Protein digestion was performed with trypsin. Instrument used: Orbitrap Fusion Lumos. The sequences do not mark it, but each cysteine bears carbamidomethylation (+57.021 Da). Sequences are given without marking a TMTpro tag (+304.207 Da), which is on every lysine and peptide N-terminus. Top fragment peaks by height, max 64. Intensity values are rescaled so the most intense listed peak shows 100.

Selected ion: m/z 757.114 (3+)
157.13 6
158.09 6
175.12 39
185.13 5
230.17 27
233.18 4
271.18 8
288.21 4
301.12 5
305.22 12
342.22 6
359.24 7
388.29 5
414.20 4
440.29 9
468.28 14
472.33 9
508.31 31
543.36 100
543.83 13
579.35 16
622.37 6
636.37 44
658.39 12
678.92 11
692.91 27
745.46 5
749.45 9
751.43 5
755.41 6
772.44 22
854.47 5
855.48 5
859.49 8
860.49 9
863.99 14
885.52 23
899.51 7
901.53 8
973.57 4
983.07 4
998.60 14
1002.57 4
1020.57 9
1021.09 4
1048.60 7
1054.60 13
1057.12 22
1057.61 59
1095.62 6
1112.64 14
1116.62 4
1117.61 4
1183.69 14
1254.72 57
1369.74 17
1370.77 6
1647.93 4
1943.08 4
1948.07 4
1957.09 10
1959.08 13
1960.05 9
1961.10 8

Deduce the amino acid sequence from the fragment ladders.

Given a precursor m/z of 757.114 and a charge of 3+, the neutral mass equals 2268.320 Da.

Reading the y ions from the C-terminus, with water plus a proton (19.018) as the start:
y1 175.12: +156.10 = R
y2 288.21: +113.09 = L/I
y3 359.24: +71.03 = A
y4 472.33: +113.09 = L/I
y5 543.36: +71.03 = A
y6 658.39: +115.03 = D
y7 772.44: +114.05 = N
y8 885.52: +113.08 = L/I
y9 998.60: +113.08 = L/I
y11 1183.69: +185.09 = a gap that fits A + N, or G + Q (order open)
y12 1254.72: +71.03 = A
y13 1369.74: +115.02 = D
Interval from the last y ion to the full peptide (MH+): 899.59 = a gap that fits K(+304.21) + Y, after taking off the terminal +304.21 (order open)

That gives (899.59 Da)DA(185.09 Da)LLNDALALR; these steps do not settle the rest. Mass does not tell L from I, so L stands for either.

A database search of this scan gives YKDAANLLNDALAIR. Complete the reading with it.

899.59 = [TMTpro]-YK[TMTpro] (calculated 899.573)
185.09 = AN (calculated 185.080)
The peptide's calculated mass is 2268.309 Da.

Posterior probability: 99%
Assignments:
ion	m/z
y5	543.36
y12	1254.72
b6++	636.37
y1	175.12
b3++	508.31
b7++	692.91
y8	885.52
y7	772.44
y13	1369.74
b5++	579.35
b1	468.28
b10++	863.99
y9	998.60
y11	1183.69
b4++	543.83
cleaved tag	305.22
y6	658.39
a1	440.29
y4	472.33
b8++	749.45
y14++	901.53
y2-NH3	271.18
b11++	899.51
y3	359.24
y3-NH3	342.22
internal AL-CO	157.13
y10-NH3	1095.62
y7-NH3	755.41
y1-NH3	158.09
b10-NH3++	855.48
precursor-NH3+++	751.43
internal AL	185.13
internal NDA	301.12
internal LNDA	414.20
y2	288.21